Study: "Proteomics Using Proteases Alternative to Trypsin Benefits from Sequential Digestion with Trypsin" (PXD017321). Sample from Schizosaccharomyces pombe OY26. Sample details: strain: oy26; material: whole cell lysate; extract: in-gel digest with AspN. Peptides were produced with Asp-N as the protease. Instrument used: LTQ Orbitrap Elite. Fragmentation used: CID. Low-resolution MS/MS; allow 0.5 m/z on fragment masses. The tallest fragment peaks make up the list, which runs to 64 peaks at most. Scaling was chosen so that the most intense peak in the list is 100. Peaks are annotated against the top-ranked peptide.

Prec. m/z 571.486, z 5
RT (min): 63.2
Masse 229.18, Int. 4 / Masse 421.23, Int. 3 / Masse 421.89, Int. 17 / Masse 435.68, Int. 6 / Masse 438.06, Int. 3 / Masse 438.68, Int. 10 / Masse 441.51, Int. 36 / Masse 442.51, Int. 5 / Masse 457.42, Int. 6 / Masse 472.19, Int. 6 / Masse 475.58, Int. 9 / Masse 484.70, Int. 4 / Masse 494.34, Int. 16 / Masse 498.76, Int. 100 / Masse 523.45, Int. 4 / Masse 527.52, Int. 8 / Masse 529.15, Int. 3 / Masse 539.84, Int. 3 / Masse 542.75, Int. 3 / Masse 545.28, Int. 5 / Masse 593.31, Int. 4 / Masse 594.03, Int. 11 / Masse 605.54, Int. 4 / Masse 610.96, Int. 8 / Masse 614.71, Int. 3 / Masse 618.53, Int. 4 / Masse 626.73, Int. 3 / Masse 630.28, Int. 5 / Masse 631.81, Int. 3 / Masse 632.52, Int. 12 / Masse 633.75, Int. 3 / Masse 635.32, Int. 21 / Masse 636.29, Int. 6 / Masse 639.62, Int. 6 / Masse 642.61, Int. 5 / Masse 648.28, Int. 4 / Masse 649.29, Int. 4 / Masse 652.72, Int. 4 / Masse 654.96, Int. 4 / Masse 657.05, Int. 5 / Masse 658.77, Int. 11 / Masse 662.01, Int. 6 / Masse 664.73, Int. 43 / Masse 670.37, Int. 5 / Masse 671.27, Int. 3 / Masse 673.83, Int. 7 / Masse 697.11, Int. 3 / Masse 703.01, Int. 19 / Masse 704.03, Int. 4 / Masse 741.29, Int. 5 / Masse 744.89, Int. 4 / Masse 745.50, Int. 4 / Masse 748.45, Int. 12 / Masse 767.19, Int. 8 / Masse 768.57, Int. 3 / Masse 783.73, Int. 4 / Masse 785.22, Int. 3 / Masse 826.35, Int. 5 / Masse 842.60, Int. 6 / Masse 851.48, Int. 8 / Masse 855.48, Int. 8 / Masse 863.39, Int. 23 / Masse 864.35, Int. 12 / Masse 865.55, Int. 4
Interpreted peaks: 851.48 y8 | 441.51 y12+++ | 594.03 y16+++ | 664.73 y18+++ | 472.19 b4 | 635.32 b5 | 748.45 b6 | 863.39 b7 | 421.23 y4-NH3 | 855.48 b22+++ or y23-H2O+++ | 636.29 b5 13C | 864.35 b7 13C
Proposed peptide: DREAYIDPDKAEESRVKGNELFKSG
P(correct): 0.99
PTMs: none
Chemical formula: C122H193N35O44
Calculated mass: 2852.3941 Da
Matched intensity: 33%
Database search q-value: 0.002
From protein: Heat shock protein sti1 homolog (sti1, Q9USI5)
Position in protein: 389-413
Stretches of unproven order: D1-A4, P8-D9, K10-E13, S14-K17, G18-G25